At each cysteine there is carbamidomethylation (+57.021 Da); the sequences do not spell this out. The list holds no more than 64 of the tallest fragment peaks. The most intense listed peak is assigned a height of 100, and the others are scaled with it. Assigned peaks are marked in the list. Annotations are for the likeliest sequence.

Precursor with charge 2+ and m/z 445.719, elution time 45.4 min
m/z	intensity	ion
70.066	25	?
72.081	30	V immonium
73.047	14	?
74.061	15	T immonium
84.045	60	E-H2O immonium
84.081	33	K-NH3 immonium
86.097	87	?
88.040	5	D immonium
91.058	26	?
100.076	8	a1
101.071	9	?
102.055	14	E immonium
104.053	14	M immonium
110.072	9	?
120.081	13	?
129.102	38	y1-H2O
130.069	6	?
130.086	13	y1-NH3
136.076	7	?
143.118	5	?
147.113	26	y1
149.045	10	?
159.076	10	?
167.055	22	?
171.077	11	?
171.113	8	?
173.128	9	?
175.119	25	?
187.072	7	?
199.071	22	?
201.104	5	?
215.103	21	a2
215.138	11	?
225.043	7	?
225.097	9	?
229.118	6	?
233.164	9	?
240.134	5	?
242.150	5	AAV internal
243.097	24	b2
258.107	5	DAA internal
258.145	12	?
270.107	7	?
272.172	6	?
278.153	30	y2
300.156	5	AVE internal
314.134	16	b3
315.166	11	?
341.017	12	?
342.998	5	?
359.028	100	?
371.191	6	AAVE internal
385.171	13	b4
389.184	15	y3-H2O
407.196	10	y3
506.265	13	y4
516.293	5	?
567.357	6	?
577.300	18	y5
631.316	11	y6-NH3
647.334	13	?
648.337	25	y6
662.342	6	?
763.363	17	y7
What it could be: {"[Delta:H(2)C(2)]-TDAAVEMK": "highly likely"}
Bonds covered: 7 of 7 | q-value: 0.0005 | Protein: Drebrin (Dbn1, Q9QXS6) | Location: 166-173 | Measured neutral mass: 889.423 Da

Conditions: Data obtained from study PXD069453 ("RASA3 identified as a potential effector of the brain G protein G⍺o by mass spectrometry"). Species: Mus musculus. Digestion protease: trypsin. MS instrument: Q Exactive Plus.